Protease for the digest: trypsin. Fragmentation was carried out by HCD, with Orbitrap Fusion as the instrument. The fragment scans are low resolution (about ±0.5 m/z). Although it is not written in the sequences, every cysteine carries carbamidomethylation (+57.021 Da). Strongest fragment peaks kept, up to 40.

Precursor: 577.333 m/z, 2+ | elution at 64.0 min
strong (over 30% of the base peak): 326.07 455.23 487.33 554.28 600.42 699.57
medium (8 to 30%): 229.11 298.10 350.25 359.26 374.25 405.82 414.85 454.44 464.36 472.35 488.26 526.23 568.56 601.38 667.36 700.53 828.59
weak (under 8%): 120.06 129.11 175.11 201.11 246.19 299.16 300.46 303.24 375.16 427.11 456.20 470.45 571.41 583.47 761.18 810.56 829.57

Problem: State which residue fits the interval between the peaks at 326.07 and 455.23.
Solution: A difference of 129.16 is observed; it matches glutamate (E), residue mass 129.04.

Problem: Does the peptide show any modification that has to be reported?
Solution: Yes, record cyclisation to pyroglutamate on the N-terminus.

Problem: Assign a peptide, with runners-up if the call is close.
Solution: [-17.0265]-QDVEVILARK (almost certain, 99%)

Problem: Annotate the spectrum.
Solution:
  303.24 y2
  374.25 y3
  487.33 y4
  600.42 y5
  699.57 y6
  350.25 y6++
  828.59 y7
  414.85 y7++
  464.36 y8++
  326.07 b3
  455.23 b4
  554.28 b5
  667.36 b6
  129.11 y1-H2O
  470.45 y4-NH3
  583.47 y5-NH3
  810.56 y7-H2O
  405.82 y7-H2O++
  298.10 a3
  427.11 a4
  526.23 a5
  568.56 prec-H2O++
  375.16 y3 13C
  456.20 b4 13C
  488.26 y4 13C
  601.38 y5 13C
  700.53 y6 13C
  829.57 y7 13C

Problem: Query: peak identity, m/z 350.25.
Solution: The ion observed at m/z 350.25 is y6++. It represents the last 6 residues (VILARK), charge 2+.